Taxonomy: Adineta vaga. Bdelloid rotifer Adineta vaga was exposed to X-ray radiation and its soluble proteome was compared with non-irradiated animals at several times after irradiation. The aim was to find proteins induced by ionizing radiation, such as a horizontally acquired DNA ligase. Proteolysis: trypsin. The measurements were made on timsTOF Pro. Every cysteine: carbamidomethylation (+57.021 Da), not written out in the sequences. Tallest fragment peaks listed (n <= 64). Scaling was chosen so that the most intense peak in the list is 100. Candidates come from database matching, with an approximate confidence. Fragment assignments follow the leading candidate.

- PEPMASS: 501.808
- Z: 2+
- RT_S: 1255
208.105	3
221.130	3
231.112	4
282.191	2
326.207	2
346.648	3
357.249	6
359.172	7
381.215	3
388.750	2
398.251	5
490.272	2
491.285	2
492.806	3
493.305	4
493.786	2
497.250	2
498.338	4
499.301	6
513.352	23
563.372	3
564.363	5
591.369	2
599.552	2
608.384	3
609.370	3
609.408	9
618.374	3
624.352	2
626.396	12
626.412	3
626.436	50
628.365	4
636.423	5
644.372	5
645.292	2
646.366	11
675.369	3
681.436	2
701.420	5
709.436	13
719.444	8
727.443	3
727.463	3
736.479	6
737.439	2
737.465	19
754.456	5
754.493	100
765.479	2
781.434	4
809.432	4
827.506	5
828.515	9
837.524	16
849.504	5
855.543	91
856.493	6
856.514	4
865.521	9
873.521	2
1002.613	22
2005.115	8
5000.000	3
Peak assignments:
  357.249 y3 +PLK
  513.352 y4 +R
  626.436 y5 +L
  754.493 y6 +Q
  855.543 y7 +T
  490.272 b4
  646.366 b5 +R
  856.514 b7 +PL
  609.408 y5-NH3
  737.465 y6-NH3
  837.524 y7-H2O
  231.112 b2-H2O
  359.172 b3-H2O
  628.365 b5-H2O
  221.130 a2
  618.374 a5
  828.515 a7
  492.806 prec-H2O^2
  1002.613 prec
  398.251 QLR internal
  499.301 TQLR internal
Call: FTQLRPLK - 99%
PTMs: none
Elemental formula: C47H79N13O11
Backbone bonds with an ion: 6 of 7
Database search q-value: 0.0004
Observed mass: 1001.601 Da